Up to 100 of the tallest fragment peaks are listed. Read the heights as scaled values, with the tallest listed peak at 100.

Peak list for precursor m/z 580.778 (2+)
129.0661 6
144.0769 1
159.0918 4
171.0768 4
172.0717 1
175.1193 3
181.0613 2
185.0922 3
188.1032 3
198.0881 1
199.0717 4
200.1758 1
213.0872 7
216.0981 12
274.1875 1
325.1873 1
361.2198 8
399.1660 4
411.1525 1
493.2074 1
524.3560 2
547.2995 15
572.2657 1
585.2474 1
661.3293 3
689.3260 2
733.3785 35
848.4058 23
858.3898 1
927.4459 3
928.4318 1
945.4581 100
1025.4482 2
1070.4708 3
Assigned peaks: y1 +R 175.1193; y2 +V 274.1875; y3 +S 361.2198; y4 +W 547.2995; y5 +W 733.3785; y6 +D 848.4058; y7 +P 945.4581; b2 +TN 216.0981; y7-18 927.4459; y7-17 928.4318; b2-18 198.0881; b2-17 199.0717; b4-17 411.1525; a2 188.1032; p-17^2 572.2657; int(PD-28) 185.0922; int(PD) 213.0872; int(PDW) 399.1660; int(PDWW) 585.2474; imm W 159.0918
Call: TNPDWWSVR (confidence 0.99)
Theoretical neutral mass: 1159.5411 Da
Matched intensity: 88%
Bond coverage: 7 of 8
Observed mass: 1159.541 Da

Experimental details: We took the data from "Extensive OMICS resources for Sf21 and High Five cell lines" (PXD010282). Species in the dataset: Spodoptera frugiperda and Trichoplusia ni. Conditions of this sample: strain: High Five; material: cells; extract: tryptic peptides, high pH reversed-phase prefractionated; method: MaxQuant Andromeda peak list, HCD FTMS. The digesting enzyme was trypsin. Fragments with a clear isotope pattern were recalculated as singly charged ions.